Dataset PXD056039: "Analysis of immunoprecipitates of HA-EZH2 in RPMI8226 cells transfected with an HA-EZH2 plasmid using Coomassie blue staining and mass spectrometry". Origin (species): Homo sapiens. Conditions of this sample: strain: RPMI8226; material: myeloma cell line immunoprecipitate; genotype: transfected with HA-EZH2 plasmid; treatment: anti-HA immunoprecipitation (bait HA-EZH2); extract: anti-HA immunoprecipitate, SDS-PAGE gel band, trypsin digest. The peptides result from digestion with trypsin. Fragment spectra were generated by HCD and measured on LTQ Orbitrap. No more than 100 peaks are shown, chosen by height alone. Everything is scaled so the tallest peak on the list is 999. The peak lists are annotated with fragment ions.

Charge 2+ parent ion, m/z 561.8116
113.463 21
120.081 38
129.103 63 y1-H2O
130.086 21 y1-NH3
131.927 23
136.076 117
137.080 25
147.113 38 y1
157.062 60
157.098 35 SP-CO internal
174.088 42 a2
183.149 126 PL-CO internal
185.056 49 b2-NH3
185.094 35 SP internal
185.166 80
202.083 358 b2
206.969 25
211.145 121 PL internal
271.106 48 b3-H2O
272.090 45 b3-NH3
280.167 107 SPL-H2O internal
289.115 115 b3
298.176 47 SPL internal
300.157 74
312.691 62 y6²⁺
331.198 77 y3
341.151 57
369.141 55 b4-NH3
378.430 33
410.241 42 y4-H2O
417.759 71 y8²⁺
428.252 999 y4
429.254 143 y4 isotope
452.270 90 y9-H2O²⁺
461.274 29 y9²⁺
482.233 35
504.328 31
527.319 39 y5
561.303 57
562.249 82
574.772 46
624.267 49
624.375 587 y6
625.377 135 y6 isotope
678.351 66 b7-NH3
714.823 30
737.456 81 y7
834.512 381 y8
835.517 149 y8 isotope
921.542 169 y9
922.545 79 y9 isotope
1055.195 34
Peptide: SNSPLPVPPSK
Confidence: 0.99
Mods: none | Elemental formula: C50H83N13O16 | Error: +0.5 ppm | Intensity explained: 83% | Bond coverage: 8 of 10 | From protein: Serine/arginine-rich splicing factor 6 (SRSF6, Q13247) | Species: Homo sapiens